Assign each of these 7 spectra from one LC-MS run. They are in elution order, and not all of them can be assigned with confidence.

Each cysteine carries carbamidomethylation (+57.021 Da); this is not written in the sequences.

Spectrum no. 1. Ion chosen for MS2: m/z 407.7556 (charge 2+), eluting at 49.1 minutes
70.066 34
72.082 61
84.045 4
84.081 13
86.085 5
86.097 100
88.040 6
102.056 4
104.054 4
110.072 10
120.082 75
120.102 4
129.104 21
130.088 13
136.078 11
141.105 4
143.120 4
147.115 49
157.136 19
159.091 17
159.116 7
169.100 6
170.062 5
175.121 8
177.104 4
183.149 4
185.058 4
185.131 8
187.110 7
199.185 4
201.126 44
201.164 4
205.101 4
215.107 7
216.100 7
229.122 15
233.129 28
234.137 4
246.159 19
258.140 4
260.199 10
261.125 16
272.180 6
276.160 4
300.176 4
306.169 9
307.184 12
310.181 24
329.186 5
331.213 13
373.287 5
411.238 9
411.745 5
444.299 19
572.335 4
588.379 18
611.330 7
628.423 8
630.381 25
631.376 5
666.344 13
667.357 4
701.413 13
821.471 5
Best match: LAWIVGR, probability 80%
Fragment matches: y1 175.121 | y3 331.213 | y4 444.299 | y5 630.381 | y6 701.413 | b2 185.131 | y5-NH3²⁺ 307.184 | a2 157.136 | immonium V 72.082 | immonium L/I 86.097 | immonium W 159.091

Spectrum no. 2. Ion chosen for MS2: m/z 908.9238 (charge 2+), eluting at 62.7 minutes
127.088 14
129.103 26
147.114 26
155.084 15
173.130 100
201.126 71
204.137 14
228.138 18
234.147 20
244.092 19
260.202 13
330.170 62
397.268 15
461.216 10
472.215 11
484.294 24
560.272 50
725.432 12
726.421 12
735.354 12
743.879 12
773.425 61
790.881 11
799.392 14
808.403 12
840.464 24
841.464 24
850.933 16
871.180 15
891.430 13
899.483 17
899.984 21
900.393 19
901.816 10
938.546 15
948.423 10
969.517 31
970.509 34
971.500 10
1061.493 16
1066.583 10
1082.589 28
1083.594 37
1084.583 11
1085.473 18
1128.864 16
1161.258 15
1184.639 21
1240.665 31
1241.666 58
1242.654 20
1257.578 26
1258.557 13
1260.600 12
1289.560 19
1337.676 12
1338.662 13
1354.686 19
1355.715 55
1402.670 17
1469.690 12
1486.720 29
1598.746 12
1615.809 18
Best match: NEIDLFHCIDPNDSK, probability 70%
Fragment matches: y1 147.114 | y2 234.147 | y5 560.272 | y8 948.423 | y9 1085.473 | b2 244.092 | b4 472.215 | b10 1257.578 | y1-H2O 129.103 | p-NH3²⁺ 900.393

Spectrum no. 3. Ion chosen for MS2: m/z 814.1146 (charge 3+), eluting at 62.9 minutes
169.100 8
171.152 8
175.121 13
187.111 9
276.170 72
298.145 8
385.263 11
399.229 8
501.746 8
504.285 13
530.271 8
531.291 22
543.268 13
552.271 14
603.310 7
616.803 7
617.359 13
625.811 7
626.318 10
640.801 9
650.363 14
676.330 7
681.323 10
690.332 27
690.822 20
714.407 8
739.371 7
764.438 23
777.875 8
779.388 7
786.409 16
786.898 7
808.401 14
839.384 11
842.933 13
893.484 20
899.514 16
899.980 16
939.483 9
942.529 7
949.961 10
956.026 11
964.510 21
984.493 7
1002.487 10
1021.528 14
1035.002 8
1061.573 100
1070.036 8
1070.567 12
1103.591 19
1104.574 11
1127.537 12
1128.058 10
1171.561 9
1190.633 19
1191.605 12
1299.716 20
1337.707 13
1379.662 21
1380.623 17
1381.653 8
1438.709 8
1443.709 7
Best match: AGVK[+43.0058]MILIQDGSQNTNVDKPLR, probability 35%; or [+43.0058]-AGVKMILIQDGSQNTNVDKPLR, probability 5%
The doubt is over which residue is modified.
Fragment matches under the best match: y1 175.121 | y3 385.263 | y8 942.529 | y13 1443.709 | y15²⁺ 842.933 | y17²⁺ 956.026 | y18²⁺ 1021.528 | b4 399.229 | b5 530.271 | y14-NH3²⁺ 777.875 | b6-NH3 626.318

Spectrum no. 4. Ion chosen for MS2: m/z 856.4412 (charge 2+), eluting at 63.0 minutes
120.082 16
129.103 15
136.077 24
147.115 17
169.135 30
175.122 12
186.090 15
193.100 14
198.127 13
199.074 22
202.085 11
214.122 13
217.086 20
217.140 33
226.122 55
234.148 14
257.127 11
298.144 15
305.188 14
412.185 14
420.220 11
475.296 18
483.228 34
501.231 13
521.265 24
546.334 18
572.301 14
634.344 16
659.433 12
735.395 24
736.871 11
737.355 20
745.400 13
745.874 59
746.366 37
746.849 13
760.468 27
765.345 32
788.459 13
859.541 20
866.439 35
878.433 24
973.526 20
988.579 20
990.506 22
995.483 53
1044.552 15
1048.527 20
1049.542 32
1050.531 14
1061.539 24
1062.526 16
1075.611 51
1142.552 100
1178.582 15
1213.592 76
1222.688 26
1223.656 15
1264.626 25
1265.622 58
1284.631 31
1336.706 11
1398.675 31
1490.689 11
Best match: SSNSNFSEVTLAGLASK, probability 98%
Monoisotopic mass: 1710.8424 Da
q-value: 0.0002
Protein: Supervillin (SVIL, O95425)
Protein positions: 1399-1415
Peptide ends: one end was not made by the enzyme
Fragment matches: y1 147.115 | y2 234.148 | y3 305.188 | y5 475.296 | y6 546.334 | y8 760.468 | y9 859.541 | y10 988.579 | y11 1075.611 | y12 1222.688 | y1-H2O 129.103 | immonium F 120.082

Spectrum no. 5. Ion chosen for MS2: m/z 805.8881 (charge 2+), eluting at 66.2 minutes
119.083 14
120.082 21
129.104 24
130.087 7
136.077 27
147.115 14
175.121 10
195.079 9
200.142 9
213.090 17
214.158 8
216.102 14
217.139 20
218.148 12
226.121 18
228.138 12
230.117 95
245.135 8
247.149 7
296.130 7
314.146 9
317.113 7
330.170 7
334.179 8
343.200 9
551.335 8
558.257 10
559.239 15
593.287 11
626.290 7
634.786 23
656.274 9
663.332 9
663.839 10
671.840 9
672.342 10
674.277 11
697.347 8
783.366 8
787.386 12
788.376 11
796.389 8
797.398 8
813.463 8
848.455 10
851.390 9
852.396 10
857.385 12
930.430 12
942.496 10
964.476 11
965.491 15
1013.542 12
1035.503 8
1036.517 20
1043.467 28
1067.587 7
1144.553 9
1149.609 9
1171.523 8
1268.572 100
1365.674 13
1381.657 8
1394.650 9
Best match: TQIPQWCVEYMR, probability 85%
Monoisotopic mass: 1609.7381 Da
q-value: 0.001
Protein: ATP-dependent RNA helicase DHX15 (DHX15, O43143)
Protein positions: 168-179
Peptide ends: one end was not made by the enzyme
Fragment matches: y1 175.121 | y5 697.347 | y6 857.385 | y7 1043.467 | y8 1171.523 | y9 1268.572 | y9²⁺ 634.786 | y10 1381.657 | b2 230.117 | b3 343.200 | b2-NH3 213.090 | immonium Y 136.077

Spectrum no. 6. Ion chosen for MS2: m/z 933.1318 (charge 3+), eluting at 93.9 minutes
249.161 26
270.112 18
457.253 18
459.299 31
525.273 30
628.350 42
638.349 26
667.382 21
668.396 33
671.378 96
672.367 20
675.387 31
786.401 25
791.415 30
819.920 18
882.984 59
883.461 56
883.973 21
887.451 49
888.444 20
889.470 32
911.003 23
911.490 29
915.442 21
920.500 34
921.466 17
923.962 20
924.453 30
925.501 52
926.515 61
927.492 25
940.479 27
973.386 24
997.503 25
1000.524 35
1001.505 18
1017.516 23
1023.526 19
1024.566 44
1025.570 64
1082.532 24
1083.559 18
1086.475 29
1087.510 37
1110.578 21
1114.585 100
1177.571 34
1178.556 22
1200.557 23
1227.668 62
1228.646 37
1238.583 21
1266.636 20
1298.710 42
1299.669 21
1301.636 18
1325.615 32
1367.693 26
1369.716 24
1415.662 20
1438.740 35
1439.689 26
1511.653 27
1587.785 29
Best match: LMNQLAELNGSIGNYCQDVTDAQIK via the M+2 peak, probability 55%
Fragment matches: y4 459.299 | y8 889.470 | y9 1017.516 | y10 1177.571 | y13 1511.653 | b12-H2O 1266.636 | b14-NH3 1438.740

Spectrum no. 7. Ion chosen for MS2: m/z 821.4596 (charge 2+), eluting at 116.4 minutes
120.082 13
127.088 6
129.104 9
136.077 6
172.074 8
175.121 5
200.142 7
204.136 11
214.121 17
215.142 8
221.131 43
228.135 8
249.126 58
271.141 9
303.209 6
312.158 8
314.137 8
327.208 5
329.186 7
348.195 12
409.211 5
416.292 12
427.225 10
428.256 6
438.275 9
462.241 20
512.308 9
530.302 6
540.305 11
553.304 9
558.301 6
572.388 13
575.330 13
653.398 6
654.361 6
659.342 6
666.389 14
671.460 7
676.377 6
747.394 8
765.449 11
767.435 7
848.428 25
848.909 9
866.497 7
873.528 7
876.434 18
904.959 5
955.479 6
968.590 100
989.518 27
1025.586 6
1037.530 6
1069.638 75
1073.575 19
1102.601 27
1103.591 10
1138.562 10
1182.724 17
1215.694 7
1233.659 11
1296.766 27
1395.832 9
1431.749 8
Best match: LPDTLLLEECGLLR, probability 90%
Monoisotopic mass: 1640.8807 Da
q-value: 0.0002
Protein: Catechol O-methyltransferase (COMT, P21964)
Protein positions: 198-211
Peptide ends: one end was not made by the enzyme
Fragment matches: y1 175.121 | y6 747.394 | y7 876.434 | y8 989.518 | y9 1102.601 | y10 1215.694 | y12 1431.749 | b4 427.225 | b5 540.305 | b6 653.398 | b4-H2O 409.211

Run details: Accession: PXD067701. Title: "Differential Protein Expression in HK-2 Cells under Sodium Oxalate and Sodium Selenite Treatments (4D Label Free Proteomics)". The sample was obtained from Homo sapiens. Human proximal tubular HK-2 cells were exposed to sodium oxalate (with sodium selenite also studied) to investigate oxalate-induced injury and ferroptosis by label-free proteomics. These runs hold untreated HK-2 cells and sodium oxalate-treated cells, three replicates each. Recorded for this sample: strain: HK-2; material: cells. Proteolysis: trypsin. Fragmentation by HCD; spectra measured on Q Exactive.